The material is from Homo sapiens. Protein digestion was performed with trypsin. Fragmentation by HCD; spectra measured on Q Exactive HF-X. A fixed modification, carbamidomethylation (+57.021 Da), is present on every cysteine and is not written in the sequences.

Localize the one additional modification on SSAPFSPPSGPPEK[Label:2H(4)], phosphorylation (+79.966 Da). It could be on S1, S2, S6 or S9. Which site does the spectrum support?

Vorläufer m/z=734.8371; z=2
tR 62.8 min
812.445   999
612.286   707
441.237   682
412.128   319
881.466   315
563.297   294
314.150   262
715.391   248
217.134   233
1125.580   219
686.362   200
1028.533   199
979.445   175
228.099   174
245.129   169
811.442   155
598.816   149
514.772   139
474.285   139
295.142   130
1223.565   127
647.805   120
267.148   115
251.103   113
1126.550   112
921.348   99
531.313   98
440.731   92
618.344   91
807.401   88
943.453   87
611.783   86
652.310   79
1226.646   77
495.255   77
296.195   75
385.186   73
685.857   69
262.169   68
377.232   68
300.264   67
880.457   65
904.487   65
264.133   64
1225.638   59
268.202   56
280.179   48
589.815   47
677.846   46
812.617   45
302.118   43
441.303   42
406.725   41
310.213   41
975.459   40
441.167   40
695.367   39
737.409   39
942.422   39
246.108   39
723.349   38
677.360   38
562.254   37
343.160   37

It is on S6, making the peptide SSAPFS[Phospho]PPSGPPEK[Label:2H(4)]. Evidence: y6 at 618.344, y7 at 715.391 and y8 at 812.445. Fits S6. Does not fit S9. The fragment evidence, y11++ at 612.286, y9 at 979.445 and y11 at 1223.565, agrees with S6 but not with S2. Putting the modification on S6 matches y11++ at 612.286, y9 at 979.445 and y11 at 1223.565; putting it on S1 does not.

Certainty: very high
Peak labels: internal PF-CO = 217.134; b3-H2O = 228.099; internal PF = 245.129; b3 = 246.108; y2-H2O = 262.169; y2 = 280.179; b4 = 343.160; y3 = 377.232; y8++ = 406.725; internal PFS[Phospho] = 412.128; y9-H3PO4++ = 441.237; y4 = 474.285; y10-H3PO4++ = 514.772; y5 = 531.313; y11-H3PO4++ = 563.297; y12-H3PO4++ = 598.816; y11++ = 612.286; y6 = 618.344; y12++ = 647.805; prec-H3PO4++ = 685.857; y7 = 715.391; y8 = 812.445; y9-H3PO4 = 881.466; y9 = 979.445; y10-H3PO4 = 1028.533; y11-H3PO4 = 1125.580; y11 = 1223.565